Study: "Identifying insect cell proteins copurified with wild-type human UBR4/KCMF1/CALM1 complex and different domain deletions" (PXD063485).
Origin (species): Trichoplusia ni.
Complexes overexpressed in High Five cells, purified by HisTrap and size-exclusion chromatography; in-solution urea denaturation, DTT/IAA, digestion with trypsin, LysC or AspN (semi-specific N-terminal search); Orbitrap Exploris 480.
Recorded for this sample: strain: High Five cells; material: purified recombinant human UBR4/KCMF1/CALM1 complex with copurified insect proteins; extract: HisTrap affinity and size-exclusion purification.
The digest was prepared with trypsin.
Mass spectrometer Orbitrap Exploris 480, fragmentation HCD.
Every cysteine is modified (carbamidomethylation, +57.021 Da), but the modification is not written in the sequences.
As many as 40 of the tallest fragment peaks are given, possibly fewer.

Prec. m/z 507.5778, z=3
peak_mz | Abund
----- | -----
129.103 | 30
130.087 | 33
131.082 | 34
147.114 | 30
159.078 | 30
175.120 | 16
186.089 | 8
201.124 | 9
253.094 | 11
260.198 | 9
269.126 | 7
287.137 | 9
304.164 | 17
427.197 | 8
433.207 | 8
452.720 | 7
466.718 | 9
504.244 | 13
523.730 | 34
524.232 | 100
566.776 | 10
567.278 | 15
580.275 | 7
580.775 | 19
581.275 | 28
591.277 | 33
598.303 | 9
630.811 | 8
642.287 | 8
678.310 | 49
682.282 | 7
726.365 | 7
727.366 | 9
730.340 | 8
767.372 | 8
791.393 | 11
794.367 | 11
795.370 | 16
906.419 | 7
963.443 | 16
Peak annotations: 175.12 (y1 +R), 304.16 (y2 +E), 433.21 (y3 +E), 504.24 (y4 +A), 591.28 (y5 +S), 678.31 (y6 +S), 791.39 (y7 +L), 906.42 (y8 +D), 963.44 (y9 +G), 159.08 (b2 +SA), 287.14 (b4 +AG), 730.34 (b9), 580.78 (y11-NH3 2+), 269.13 (b4-H2O), 427.20 (b6-H2O), 131.08 (a2), 186.09 (int. AGG), 201.12 (int. LS)
Top candidate: SAAGGTLGDLSSAEER
Match probability: 99%
Matched intensity: 42%
Bond coverage: 11 of 15
Taxon: Trichoplusia ni
Measured neutral mass: 1519.712 Da
Residues the ladder does not order: S1-A2, A3-G4, G5-L7